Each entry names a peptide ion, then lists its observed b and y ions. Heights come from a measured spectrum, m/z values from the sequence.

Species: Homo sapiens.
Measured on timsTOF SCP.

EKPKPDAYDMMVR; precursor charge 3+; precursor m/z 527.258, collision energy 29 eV
-----
274.187;65 <y2>
405.228;47 <y3>
522.753;60 <b9²⁺>
536.268;50 <y4>
549.241;100 <y9²⁺>
613.289;81 <y10²⁺>
651.295;32 <y5>
661.815;73 <y11²⁺>
725.863;45 <y12²⁺>
766.409;49 <b7>
885.396;75 <y7>
929.473;12 <b8>
1000.423;33 <y8>
1097.475;57 <y9>
-----

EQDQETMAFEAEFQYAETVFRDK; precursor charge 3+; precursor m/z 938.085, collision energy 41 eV
-----
501.194;33 <b4>
565.309;36 <y4>
702.351;53 <y11²⁺>
940.447;55 <y15²⁺>
975.965;67 <y16²⁺>
1041.485;100 <y17²⁺>
1092.009;60 <y18²⁺>
-----

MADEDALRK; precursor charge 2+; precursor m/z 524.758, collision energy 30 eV
-----
303.214;100 <y2>
318.112;52 <b3>
416.298;80 <y3>
487.335;88 <y4>
562.181;58 <b5>
602.362;98 <y5>
633.218;60 <b6>
731.405;67 <y6>
846.432;79 <y7>
902.404;58 <b8>
917.469;41 <y8>
-----

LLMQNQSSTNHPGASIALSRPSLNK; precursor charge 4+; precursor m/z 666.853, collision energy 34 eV
-----
374.240;55 <y3>
461.272;58 <y4>
558.325;100 <y5>
600.317;28 <b5>
705.907;53 <y14²⁺>
774.436;96 <y15²⁺>
801.458;27 <y7>
831.458;60 <y16²⁺>
881.982;67 <y17²⁺>
914.542;49 <y8>
925.498;38 <y18²⁺>
969.014;55 <y19²⁺>
985.579;66 <y9>
1090.064;68 <y21²⁺>
1185.695;58 <y11>
-----